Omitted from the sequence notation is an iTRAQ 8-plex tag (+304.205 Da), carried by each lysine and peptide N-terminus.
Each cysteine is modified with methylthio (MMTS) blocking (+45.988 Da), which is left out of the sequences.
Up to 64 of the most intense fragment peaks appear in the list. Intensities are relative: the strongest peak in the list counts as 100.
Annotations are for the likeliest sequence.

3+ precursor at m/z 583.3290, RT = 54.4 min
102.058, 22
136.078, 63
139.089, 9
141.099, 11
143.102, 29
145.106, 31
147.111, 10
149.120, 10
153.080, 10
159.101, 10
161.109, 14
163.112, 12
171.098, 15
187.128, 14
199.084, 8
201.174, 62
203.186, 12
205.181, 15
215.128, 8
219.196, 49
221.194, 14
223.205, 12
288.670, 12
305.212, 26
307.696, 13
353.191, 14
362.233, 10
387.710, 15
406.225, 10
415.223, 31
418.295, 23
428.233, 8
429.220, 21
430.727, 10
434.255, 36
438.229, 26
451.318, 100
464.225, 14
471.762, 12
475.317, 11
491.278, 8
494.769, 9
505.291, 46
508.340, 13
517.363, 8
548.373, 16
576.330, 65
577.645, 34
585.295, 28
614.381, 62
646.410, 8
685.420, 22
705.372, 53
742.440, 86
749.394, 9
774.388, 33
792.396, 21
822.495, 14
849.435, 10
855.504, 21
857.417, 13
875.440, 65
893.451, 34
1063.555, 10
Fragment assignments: 451.32 [y1 +K]; 614.38 [y2 +Y]; 307.70 [y2++]; 685.42 [y3 +A]; 742.44 [y4 +G]; 434.26 [b1 +E]; 505.29 [b2 +A]; 576.33 [b3 +A]; 705.37 [b4 +E]; 792.40 [b5 +S]; 893.45 [b6 +T]; 1063.56 [b8 +LG]; 774.39 [b5-H2O]; 875.44 [b6-H2O]; 305.21 [whole tag]
Plausible peptides:
- EAAESTLGAYK: high, 99%
Modifications: only the fixed ones | Chemical formula: C63[13C]14H126N18[15N]2O25 | Cleavages seen: 10 of 10 | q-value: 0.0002

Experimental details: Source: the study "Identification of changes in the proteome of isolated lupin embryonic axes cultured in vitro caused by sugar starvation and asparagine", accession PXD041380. The study covers Lupinus albus and Lupinus mutabilis. Axes ground in liquid nitrogen, Tris buffer extraction, TCA/acetone precipitation, FASP digestion, iTRAQ 8plex labelling, pooled, high-pH reversed-phase fractionation (25 fractions), LC-MS/MS on Q Exactive. Experimental condition: material: embryonic axes; time: 96 h in vitro culture; medium: Heller medium. Proteolysis: trypsin. The spectra were recorded on Q Exactive.